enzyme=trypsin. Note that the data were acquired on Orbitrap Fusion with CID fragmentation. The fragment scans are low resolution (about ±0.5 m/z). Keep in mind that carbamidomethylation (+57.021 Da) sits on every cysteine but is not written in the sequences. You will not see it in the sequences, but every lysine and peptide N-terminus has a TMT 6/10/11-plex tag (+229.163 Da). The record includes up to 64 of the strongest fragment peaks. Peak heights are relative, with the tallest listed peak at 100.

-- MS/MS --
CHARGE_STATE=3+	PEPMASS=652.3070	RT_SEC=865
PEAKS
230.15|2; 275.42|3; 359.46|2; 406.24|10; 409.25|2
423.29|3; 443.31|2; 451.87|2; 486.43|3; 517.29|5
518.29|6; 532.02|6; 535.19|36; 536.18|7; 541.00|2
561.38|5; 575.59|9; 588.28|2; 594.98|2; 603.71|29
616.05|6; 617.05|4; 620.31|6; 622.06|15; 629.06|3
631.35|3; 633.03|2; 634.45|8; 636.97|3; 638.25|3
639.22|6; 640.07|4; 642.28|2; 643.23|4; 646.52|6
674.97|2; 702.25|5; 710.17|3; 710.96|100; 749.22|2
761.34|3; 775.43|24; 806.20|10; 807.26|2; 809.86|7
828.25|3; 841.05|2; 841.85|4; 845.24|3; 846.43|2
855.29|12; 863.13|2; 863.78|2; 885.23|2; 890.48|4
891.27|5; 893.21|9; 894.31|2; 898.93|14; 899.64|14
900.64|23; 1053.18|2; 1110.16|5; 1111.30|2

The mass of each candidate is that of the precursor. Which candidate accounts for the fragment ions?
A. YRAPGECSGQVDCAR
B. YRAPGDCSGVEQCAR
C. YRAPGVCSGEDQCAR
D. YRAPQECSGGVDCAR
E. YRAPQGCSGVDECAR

E, i.e. YRAPQGCSGVDECAR. Number of matched b and y ions: 10 for A, 9 for B, 9 for C, 11 for D and 20 for E.

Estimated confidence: high, 99%
Fragment annotation: [(406.24, "y3"), (535.19, "y4"), (536.18, "y4 13C"), (575.59, "b8++"), (603.71, "b9++"), (620.31, "b3"), (710.96, "b11++"), (749.22, "y6"), (775.43, "b12++"), (806.20, "y7"), (807.26, "y7 13C"), (855.29, "b13++"), (893.21, "y8"), (894.31, "y8 13C"), (1053.18, "y9")]